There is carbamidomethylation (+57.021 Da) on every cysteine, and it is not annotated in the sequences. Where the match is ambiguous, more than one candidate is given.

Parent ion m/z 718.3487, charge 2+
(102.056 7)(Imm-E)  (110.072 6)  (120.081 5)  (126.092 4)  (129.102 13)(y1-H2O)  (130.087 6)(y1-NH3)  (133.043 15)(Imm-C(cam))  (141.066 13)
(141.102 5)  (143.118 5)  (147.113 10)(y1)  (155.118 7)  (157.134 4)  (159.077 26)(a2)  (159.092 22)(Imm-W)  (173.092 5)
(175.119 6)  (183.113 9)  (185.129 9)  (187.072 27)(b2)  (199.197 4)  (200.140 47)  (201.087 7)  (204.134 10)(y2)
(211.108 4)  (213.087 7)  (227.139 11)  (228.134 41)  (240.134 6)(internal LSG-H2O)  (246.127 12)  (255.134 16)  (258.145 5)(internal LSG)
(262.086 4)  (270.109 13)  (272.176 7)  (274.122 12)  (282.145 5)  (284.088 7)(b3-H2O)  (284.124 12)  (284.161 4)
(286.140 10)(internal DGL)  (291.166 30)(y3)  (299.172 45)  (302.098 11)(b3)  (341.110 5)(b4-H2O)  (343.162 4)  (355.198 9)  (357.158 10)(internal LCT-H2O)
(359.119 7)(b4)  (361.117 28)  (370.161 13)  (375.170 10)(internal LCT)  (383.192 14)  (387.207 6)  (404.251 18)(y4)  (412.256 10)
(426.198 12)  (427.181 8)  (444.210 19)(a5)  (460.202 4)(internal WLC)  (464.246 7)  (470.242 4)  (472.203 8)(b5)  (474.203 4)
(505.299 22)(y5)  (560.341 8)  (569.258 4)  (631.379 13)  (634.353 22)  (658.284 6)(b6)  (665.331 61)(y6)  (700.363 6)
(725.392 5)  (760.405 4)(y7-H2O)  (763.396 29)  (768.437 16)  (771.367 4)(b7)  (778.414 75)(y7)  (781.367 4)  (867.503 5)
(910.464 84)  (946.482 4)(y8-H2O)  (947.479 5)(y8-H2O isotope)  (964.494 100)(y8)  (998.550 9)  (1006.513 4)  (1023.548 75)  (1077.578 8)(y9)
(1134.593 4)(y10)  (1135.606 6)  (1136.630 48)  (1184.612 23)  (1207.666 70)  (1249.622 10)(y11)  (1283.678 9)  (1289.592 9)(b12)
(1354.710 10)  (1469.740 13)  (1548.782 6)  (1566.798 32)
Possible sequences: {"GEDGLWLCTLSGK": "very strong, 99%"}
Modified residues: only the fixed ones | Chemical formula: C62H98N16O21S | Monoisotopic mass: 1434.6813 Da | Share of listed intensity explained: 39% | Bonds covered: 11 of 12 | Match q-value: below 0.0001 | Precursor neutral mass: 1434.683 Da | Stretches of unproven order: G1-E2

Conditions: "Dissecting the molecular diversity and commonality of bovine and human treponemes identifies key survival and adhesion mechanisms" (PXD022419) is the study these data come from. Experimental condition: organism: Treponema phagedenis; material: cell pellet. Proteins were digested with trypsin. Run on Q Exactive.